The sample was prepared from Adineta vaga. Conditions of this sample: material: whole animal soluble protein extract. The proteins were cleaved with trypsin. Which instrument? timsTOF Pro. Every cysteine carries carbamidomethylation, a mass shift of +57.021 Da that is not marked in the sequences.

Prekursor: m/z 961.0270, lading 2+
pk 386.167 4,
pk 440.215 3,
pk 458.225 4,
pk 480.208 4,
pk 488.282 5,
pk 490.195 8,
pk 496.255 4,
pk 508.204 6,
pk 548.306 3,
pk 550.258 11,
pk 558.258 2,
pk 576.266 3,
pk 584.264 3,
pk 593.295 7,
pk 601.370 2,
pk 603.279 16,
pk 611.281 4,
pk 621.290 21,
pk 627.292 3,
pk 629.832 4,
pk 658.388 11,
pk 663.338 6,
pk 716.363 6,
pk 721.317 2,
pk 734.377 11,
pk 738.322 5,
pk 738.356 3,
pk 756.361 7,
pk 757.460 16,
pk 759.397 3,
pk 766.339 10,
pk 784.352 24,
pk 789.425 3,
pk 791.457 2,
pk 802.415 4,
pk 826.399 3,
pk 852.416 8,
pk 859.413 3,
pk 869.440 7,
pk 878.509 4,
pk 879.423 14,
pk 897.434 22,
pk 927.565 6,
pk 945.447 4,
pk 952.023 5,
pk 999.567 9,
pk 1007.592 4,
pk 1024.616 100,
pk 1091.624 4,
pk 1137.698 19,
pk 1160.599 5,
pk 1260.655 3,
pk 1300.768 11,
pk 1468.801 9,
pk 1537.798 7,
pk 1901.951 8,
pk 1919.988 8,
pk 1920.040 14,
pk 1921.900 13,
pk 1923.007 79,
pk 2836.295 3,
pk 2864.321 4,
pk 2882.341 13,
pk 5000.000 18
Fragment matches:
mz,ion
488.282,y4
601.370,y5
658.388,y6
757.460,y7
927.565,y9
1024.616,y10
1137.698,y11
1300.768,y12
508.204,b5
621.290,b6
784.352,b7
897.434,b8
1007.592,y10-NH3
490.195,b5-H2O
603.279,b6-H2O
766.339,b7-H2O
879.423,b8-H2O
480.208,a5
593.295,a6
756.361,a7
869.440,a8
952.023,precursor-H2O(2+)
Proposed peptides:
  AYDGTLYLPGIVGLNNIK (0.99)
Molecular formula: C89H141N21O26
Precursor mass error: +2.0 ppm
Measured neutral mass: 1920.039 Da
Order taken from the database: A1-T5, G10-I11, N15-K18